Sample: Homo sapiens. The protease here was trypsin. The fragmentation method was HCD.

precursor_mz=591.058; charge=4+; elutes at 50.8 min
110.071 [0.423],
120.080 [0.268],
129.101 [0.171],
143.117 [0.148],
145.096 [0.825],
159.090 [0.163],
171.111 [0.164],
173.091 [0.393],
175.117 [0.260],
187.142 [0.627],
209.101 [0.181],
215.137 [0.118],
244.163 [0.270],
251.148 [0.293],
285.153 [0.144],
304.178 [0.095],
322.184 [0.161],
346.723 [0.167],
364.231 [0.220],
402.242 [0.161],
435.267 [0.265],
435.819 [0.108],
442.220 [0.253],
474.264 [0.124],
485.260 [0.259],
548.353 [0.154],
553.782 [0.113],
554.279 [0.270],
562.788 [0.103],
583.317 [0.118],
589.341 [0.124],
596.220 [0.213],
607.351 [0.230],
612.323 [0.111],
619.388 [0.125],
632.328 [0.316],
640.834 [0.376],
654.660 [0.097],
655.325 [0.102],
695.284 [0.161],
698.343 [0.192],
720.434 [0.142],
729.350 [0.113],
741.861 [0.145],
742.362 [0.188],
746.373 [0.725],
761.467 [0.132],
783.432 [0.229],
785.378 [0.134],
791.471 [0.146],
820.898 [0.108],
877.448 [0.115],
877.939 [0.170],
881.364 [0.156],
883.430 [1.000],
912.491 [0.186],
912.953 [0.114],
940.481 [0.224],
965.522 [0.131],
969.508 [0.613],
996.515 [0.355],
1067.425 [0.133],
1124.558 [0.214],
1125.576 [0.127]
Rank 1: TALLHALASSDGVQIHNTENIR as its M+1 isotope
Match confidence: 0.90
Modified residues: none | Formula: C100H166N32O34 | Bonds covered: 17 of 21 | From protein: Ankyrin repeat and SOCS box protein 6 (ASB6, Q9NWX5)
Assigned peaks:
ion	m/z
y1	175.117
y3	402.242
y5	632.328
y6	746.373
y7	883.430
y7++	442.220
y8	996.515
y9	1124.558
y9++	562.788
y10++	612.323
y11++	640.834
y12++	698.343
y13++	741.861
y14++	785.378
y15++	820.898
y16++	877.448
y17++	912.953
y18+++	654.660
b2	173.091
b6	607.351
b6++	304.178
b7	720.434
b8	791.471
b10	965.522
y6-NH3	729.350
y9-H2O++	553.782
y9-NH3++	554.279
b6-H2O	589.341
b10-H2O++	474.264
a2	145.096
int. HA	209.101
int. LH	251.148
int. GVQ	285.153
int. LHA	322.184
int. LLH	364.231
int. ALLH	435.267
H immonium	110.071
y13++ 13C	742.362